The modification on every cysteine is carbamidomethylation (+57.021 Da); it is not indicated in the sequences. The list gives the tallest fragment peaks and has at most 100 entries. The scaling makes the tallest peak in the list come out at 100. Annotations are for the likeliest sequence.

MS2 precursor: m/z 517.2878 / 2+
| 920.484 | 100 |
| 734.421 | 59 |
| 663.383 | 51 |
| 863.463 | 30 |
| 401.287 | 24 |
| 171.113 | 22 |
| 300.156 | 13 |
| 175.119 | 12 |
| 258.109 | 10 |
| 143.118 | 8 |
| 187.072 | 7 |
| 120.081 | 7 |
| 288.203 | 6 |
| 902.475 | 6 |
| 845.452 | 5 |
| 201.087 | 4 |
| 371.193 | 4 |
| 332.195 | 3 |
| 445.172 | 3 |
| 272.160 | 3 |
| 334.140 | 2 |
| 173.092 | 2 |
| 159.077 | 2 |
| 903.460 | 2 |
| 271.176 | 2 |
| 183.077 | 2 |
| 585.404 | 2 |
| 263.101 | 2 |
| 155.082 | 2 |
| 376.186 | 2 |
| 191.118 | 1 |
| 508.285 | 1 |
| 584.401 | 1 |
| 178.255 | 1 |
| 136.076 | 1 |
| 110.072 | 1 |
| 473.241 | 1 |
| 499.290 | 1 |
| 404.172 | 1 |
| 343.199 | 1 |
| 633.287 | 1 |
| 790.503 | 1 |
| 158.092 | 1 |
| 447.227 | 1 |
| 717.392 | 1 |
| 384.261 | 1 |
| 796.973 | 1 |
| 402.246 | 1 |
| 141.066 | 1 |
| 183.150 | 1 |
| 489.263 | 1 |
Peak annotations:
Imm-F: 120.081
a2: 143.118
y1-17: 158.092
int. GE-28: 159.077
b2: 171.113
int. EA-28: 173.092
y1: 175.119
int. EA-18: 183.077
int. GE: 187.072
int. EA: 201.087
int. GEA: 258.109
int. FD: 263.101
y2-17: 271.176
a3: 272.160
y2: 288.203
b3: 300.156
y5(2+): 332.195
int. AFD: 334.140
a4: 343.199
b4: 371.193
int. FDL: 376.186
y3-17: 384.261
y3: 401.287
int. AFDL: 447.227
y4-17: 499.290
parent-18(2+): 508.285
b6: 633.287
y5: 663.383
y6-17: 717.392
y6: 734.421
y7-18: 845.452
y7: 863.463
y8-18: 902.475
y8-17: 903.460
y8: 920.484
What it could be:
1) LGEAFDLLR (confident, 99%)
Modified residues: none; Elemental formula: C47H76N12O14; Mass error: +0.6 ppm; Bonds covered: 7 of 8; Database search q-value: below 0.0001; Order not fixed by the main ion series: F5-D6

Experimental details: Species: Moorella thermoacetica ATCC 39073. Sample conditions: strain: ATCC 39073. enzyme=trypsin. Peptides were fragmented with HCD and the spectra were recorded on Orbitrap Fusion Lumos.